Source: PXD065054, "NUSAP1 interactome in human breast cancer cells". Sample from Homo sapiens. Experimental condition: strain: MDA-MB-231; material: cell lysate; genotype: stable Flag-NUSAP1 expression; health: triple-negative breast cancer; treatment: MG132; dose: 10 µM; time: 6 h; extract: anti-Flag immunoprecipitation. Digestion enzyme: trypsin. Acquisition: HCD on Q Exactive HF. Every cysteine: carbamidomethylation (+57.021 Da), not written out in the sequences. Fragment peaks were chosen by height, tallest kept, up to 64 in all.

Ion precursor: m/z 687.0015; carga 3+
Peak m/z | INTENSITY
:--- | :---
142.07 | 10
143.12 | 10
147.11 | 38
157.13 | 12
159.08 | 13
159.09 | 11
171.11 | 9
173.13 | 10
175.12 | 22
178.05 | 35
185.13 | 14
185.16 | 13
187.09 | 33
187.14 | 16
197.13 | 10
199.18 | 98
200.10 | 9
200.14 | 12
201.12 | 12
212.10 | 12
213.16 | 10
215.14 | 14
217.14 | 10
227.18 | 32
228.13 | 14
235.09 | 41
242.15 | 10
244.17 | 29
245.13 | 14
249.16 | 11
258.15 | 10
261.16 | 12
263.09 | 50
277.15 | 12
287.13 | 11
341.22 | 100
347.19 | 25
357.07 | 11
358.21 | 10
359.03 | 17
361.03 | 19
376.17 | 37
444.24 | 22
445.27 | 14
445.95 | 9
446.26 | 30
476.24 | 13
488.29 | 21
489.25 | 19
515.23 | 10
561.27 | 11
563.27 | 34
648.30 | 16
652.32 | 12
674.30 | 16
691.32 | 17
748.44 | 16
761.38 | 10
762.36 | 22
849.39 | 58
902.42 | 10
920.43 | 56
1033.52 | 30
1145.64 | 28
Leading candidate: MMILYCTLLASAQSEAEK
How sure: 99%
Modified residues: only the fixed ones; Formula: C88H147N21O29S3; Precursor mass error: -0.4 ppm; Explained intensity: 36%; Bonds covered: 12 of 17; Source protein: U5 small nuclear ribonucleoprotein 200 kDa helicase (SNRNP200, O75643); Observed mass: 2057.983 Da; Order not shown by the fragments: C6-L8, A12-Q13, A16-E17
Annotation:
147.11 → y1
235.09 → a2
258.15 → y2-H2O
263.09 → b2
287.13 → int. SAQ
347.19 → y3
358.21 → int. MIL
376.17 → b3
476.24 → y4
489.25 → b4
563.27 → y5
652.32 → b5
674.30 → y6-NH3
762.36 → y7
849.39 → y8
902.42 → y9-H2O
920.43 → y9
1033.52 → y10